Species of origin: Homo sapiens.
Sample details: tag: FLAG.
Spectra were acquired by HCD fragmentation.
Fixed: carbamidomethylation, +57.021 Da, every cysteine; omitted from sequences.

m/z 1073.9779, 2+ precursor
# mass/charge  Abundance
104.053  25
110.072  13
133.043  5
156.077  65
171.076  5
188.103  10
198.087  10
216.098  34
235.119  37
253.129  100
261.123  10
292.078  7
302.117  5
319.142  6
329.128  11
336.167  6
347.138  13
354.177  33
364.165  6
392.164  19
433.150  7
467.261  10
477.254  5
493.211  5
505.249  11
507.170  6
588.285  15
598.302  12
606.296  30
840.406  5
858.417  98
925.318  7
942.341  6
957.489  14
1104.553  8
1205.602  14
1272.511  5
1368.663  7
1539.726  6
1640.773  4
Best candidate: NTMCTGNYTFVPYMITPH
Confidence: 99%
Alternative assignments: none
Calculated mass: 2145.9322 Da | Mass error: +4.2 ppm | Intensity explained: 94% | Cleavages seen: 14 of 17 | Protein: Mitogen-activated protein kinase kinase kinase 5 (MAP3K5, Q99683) | Location: 203-220 | Measured neutral mass: 2145.941 Da
Explained peaks: 104.053: Imm-M, 110.072: Imm-H, 133.043: Imm-C(cam), 156.077: y1, 188.103: a2, 198.087: b2-H2O, 216.098: b2, 235.119: y2-H2O, 253.129: y2, 261.123: int(PY), 292.078: int(MC), 319.142: a3, 329.128: b3-H2O, 336.167: y3-H2O, 347.138: b3, 354.177: y3, 392.164: int(PYM), 433.150: int(CTGN), 467.261: y4, 505.249: int(PYMI), 507.170: b4, 598.302: y5, 606.296: int(PYMIT), 840.406: y7-H2O, 858.417: y7, 925.318: b8-NH3, 942.341: b8, 957.489: y8, 1104.553: y9, 1205.602: y10, 1272.511: b11-NH3, 1368.663: y11, 1539.726: y13, 1640.773: y14